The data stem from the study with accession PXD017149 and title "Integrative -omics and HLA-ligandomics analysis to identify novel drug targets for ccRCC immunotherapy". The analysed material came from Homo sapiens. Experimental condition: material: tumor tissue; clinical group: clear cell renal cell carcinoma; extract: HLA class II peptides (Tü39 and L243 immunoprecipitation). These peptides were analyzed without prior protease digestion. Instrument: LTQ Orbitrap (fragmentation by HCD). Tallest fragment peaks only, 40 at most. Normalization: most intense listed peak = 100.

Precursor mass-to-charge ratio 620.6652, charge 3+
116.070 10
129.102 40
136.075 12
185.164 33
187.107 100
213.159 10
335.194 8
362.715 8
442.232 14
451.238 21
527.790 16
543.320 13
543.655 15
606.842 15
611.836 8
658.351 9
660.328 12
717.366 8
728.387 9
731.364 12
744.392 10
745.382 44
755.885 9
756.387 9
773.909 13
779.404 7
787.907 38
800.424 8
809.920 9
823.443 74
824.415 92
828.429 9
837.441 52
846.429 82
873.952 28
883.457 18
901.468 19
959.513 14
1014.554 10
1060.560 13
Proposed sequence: IVHRYMTITSERSVPA
Chance of being right: 99%
Next best: none close
Modified residues: none
Molecular formula: C81H134N24O24S
Calculated monoisotopic mass: 1858.9724 Da
Explained intensity: 70%
Bond coverage: 12 of 15
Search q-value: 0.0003
Protein match: EGF-containing fibulin-like extracellular matrix protein 2 (EFEMP2, O95967)
Residues: 343-358
Protein's organism: Homo sapiens
Order not fixed by the main ion series: R4-Y5, E11-R12, P15-A16
Assigned peaks:
m/z 136.075: immonium Y
m/z 185.164: a2
m/z 187.107: y2
m/z 213.159: b2
m/z 335.194: b5 2+
m/z 442.232: b7-H2O 2+
m/z 451.238: b7 2+
m/z 658.351: y6
m/z 744.392: b12 2+
m/z 745.382: y7
m/z 755.885: y13 2+
m/z 756.387: y13 2+ 13C
m/z 787.907: b13 2+
m/z 800.424: b6
m/z 824.415: y14 2+
m/z 837.441: b14 2+
m/z 846.429: y8
m/z 873.952: y15 2+
m/z 883.457: b7-H2O
m/z 901.468: b7
m/z 959.513: y9
m/z 1014.554: b8
m/z 1060.560: y10